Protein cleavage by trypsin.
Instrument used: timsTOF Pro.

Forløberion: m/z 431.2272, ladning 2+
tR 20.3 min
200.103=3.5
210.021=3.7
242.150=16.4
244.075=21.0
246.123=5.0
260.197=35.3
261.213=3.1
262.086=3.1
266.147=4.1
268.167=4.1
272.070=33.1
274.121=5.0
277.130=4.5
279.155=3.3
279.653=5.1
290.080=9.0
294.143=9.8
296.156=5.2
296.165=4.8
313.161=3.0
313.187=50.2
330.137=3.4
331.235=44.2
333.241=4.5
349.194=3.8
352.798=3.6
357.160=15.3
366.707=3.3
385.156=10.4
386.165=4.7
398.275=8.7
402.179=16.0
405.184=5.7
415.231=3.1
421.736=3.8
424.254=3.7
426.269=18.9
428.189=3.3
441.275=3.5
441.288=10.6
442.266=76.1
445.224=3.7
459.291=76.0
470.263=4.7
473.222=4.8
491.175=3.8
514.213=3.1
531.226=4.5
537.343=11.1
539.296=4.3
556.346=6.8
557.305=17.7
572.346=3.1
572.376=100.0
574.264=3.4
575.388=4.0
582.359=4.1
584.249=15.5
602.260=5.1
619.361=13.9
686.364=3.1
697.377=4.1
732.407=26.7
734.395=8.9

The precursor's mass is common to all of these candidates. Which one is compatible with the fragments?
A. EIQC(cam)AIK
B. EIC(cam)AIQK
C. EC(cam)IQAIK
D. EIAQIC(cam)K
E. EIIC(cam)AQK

(C)

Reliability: high, 99%
Interpreted peaks:
260.197 y2+
331.235 y3+
459.291 y4+
572.376 y5+
732.407 y6+
366.707 y6++
290.080 b2+
531.226 b4+
602.260 b5+
442.266 y4-NH3+
272.070 b2-H2O+
385.156 b3-H2O+
584.249 b5-H2O+
262.086 a2+
574.264 a5+
200.103 internal QA
242.150 internal IQ
274.121 internal C(cam)I
313.187 internal IQA
402.179 internal C(cam)IQ
426.269 internal IQAI